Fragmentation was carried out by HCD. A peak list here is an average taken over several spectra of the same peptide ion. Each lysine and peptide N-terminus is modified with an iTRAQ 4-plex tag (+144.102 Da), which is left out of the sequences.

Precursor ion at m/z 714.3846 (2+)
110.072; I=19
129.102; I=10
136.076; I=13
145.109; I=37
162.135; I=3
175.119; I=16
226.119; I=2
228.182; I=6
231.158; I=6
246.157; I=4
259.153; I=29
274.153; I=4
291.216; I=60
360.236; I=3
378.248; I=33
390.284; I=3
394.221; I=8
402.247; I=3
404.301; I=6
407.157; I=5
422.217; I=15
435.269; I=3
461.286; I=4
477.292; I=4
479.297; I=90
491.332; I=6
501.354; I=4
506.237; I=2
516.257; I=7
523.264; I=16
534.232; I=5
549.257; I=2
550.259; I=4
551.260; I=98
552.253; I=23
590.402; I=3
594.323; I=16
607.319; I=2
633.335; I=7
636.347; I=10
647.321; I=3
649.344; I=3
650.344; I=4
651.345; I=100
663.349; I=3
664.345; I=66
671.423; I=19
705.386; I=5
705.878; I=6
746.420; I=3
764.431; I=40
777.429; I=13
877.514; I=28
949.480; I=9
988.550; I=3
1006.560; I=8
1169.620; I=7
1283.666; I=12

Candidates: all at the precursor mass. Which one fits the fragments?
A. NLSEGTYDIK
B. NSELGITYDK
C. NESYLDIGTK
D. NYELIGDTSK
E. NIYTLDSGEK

Select D (NYELIGDTSK).

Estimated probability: 0.99
Interpreted peaks:
mz,ion
291.22,y1 +K
378.25,y2 +S
479.30,y3 +T
594.32,y4 +D
651.35,y5 +G
764.43,y6 +I
877.51,y7 +L
1006.56,y8 +E
1169.62,y9 +Y
259.15,b1 +N
422.22,b2 +Y
551.26,b3 +E
664.35,b4 +L
777.43,b5 +I
949.48,b7 +GD
360.24,y2-H2O
461.29,y3-H2O
633.34,y5-H2O
746.42,y6-H2O
988.55,y8-H2O
534.23,b3-NH3
647.32,b4-NH3
231.16,a1
394.22,a2
523.26,a3
636.35,a4
705.39,precursor-H2O^2
705.88,precursor-NH3^2
136.08,imm(Y)
145.11,tag ion